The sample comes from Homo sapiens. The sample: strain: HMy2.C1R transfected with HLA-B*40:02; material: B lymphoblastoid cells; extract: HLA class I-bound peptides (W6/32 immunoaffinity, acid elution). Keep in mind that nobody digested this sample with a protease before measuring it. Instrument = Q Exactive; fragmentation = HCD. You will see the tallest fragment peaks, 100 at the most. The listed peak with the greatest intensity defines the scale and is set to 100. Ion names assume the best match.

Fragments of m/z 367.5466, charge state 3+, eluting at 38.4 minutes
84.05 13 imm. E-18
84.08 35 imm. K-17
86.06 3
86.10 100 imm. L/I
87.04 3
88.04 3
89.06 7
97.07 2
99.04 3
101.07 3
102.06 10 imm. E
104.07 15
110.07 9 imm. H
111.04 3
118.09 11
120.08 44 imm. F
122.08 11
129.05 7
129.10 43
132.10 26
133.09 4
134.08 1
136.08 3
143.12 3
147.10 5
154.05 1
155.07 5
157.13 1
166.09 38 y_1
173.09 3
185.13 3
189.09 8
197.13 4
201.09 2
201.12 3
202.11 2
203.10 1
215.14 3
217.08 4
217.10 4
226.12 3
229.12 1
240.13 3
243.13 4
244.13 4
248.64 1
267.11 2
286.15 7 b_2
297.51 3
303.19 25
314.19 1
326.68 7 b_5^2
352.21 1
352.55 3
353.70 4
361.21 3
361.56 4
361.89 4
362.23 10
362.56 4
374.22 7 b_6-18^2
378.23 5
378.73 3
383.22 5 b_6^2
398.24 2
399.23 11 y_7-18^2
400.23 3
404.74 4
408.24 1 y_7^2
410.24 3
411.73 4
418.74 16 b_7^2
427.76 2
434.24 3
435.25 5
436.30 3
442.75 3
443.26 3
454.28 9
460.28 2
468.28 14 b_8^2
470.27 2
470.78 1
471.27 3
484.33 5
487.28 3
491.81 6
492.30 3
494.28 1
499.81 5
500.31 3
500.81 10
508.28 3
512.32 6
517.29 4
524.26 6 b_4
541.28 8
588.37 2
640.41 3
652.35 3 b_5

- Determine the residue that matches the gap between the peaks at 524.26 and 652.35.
  Between the peaks lies a gap of 128.09, matching lysine (K), for which the residue mass is 128.09.

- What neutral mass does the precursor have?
  Result 1099.618 Da; calc: (m/z − 1.00728) × 3.

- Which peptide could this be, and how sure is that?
  * RETHKIAVF (0.95)